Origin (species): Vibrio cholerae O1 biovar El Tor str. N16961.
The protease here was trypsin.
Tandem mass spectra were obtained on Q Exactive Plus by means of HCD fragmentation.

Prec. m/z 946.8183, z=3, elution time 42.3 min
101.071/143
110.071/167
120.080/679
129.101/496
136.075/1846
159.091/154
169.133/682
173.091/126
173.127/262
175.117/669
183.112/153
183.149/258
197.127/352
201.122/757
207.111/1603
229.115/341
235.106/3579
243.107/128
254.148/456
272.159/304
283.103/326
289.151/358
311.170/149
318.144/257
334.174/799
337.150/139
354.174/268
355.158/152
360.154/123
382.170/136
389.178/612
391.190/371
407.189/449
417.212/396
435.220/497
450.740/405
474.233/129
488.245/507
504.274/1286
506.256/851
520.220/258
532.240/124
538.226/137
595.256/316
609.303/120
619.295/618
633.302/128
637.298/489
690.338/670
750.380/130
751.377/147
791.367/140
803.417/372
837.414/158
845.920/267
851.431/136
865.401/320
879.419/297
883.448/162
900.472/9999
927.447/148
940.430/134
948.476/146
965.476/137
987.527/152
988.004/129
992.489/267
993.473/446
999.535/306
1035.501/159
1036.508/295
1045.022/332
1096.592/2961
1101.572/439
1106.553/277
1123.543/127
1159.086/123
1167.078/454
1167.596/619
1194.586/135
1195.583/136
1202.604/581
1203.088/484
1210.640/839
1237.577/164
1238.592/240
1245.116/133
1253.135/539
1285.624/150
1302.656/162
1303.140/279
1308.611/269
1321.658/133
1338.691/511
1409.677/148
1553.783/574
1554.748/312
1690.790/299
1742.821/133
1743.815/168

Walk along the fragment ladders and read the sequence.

Charge 3+ and m/z 946.8183 put the neutral mass of the precursor at 2837.433 Da.

y series from the C-terminal end, starting value H2O + H+ (19.018):
y1 175.117: +156.099 = R
y3 391.190: +216.073 = perhaps D + T, or E + S (order unknown)
y4 504.274: +113.084 = L/I
y5 619.295: +115.021 = D
y6 690.338: +71.043 = A
y7 803.417: +113.079 = L/I
y8 900.472: +97.055 = P
y9 999.535: +99.063 = V
y10 1096.592: +97.057 = P
y11 1210.640: +114.048 = N
y12 1338.691: +128.051 = Q
y14 1553.783: +215.092 = perhaps N + T, or Q + S (order unknown)
End of the y ladder to MH+: 1284.66 = an unread stretch

b ladder, starting at 1.007 for a proton, read from the N-terminus:
b2 235.106: +234.099 = perhaps A + Y, or F + S, or H + P (order unknown)
b3 334.174: +99.068 = V
b4 435.220: +101.046 = T
b5 506.256: +71.036 = A
b6 637.298: +131.042 = M
b7 750.380: +113.082 = L/I
b8 865.401: +115.021 = D
b10 1035.501: +170.100 = perhaps A + V, or G + L/I (order unknown)
b 1742.821: +707.320 = an unread stretch

The complement of y 1553.783 lies 250.16 from b 1035.501: an unread stretch

These singly charged ions give only part of the sequence: [234.099 Da]VTAMLD[170.100 Da][250.16 Da][215.092 Da]QNPVPLADL[216.073 Da]R. Any L could be I.

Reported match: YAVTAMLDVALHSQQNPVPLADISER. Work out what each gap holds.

234.099 = YA (calculated 234.100)
170.100 = VA (calculated 170.106)
250.16 = LH (calculated 250.143)
215.092 = SQ (calculated 215.091)
216.073 = SE (calculated 216.075)
The whole peptide comes to 2837.438 Da, against 2837.433 measured.

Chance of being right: 0.99
What each peak is:
- immonium Q, 101.07
- immonium H, 110.07
- immonium Y, 136.08
- int. PV-CO, 169.13
- int. TA, 173.09
- int. VT-CO, 173.13
- y1, 175.12
- int. VT-H2O, 183.11
- int. PV, 197.13
- int. VT, 201.12
- a2, 207.11
- int. LD, 229.12
- b2, 235.11
- int. QN, 243.11
- int. AVT-H2O, 254.15
- int. AVT, 272.16
- int. NPV, 311.17
- b3, 334.17
- int. MLD, 360.15
- y3, 391.19
- b4-H2O, 417.21
- b4, 435.22
- y8^2+, 450.74
- b5-H2O, 488.25
- y4, 504.27
- b5, 506.26
- a6, 609.30
- y5, 619.30
- b6, 637.30
- y6, 690.34
- b7, 750.38
- y7, 803.42
- y15-NH3^2+, 837.41
- y15^2+, 845.92
- b8, 865.40
- y8-NH3, 883.45
- y8, 900.47
- y18^2+, 987.53
- y9, 999.54
- b10, 1035.50
- y19-NH3^2+, 1036.51
- y19^2+, 1045.02
- y10, 1096.59
- y20^2+, 1101.57
- b22-H2O^2+, 1159.09
- y21^2+, 1167.08
- y22^2+, 1202.60
- y11, 1210.64
- y23^2+, 1253.14
- y24^2+, 1302.66
- y12-NH3, 1321.66
- y12, 1338.69
- y14, 1553.78
- b16, 1742.82
- b16 iso1, 1743.82